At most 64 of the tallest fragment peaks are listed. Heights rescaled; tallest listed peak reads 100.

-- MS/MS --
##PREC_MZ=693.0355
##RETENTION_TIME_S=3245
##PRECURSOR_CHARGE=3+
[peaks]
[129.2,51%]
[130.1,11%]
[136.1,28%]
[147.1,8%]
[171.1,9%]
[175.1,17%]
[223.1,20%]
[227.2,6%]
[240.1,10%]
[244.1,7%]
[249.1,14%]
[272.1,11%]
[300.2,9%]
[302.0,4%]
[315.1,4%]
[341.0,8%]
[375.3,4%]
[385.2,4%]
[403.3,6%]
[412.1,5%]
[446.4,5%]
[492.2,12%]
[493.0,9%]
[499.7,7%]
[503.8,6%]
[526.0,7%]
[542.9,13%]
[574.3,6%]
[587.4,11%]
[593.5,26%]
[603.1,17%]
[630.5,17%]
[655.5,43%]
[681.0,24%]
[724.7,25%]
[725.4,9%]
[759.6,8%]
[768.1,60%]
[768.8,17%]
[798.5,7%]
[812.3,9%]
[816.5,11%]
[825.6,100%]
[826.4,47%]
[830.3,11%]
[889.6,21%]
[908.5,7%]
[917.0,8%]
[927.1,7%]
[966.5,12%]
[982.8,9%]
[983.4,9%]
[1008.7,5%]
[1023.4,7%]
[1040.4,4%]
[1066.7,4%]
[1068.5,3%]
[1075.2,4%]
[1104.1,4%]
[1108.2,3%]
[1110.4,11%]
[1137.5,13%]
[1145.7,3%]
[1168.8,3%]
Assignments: [(825.6, "y14++"), (768.1, "y13++"), (655.5, "y17+++"), (136.1, "immonium Y"), (593.5, "y15+++"), (724.7, "y12++"), (681.0, "y11++"), (889.6, "y15++"), (175.1, "y1"), (630.5, "b6 or y16-H2O+++"), (542.9, "y9++"), (966.5, "y8-NH3"), (492.2, "y8++"), (830.3, "b8"), (816.5, "y14-H2O++"), (272.1, "a3 or b5++"), (587.4, "b11-H2O++ or y15-H2O+++"), (982.8, "y17++"), (983.4, "y8"), (300.2, "b3"), (171.1, "b2"), (812.3, "b8-H2O"), (798.5, "y6-NH3")]
Leading candidate: LGEKDSSLYTPALEELRR (near certain, 99%)
Modifications: none; Monoisotopic mass: 2076.0851 Da; Bonds covered: 11 of 17; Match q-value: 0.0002; Observed mass: 2076.085 Da; Stretches of unproven order: P11-R17

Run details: Source organism: Xenopus laevis. Sample conditions: material: egg extract; extract: biotinylated H3.3 N-terminal tail peptide pull-down, streptavidin beads. Protein digestion was performed with trypsin. Run on Orbitrap Fusion, fragmented with HCD. Fragment masses are of low resolution, good to about 0.5 m/z.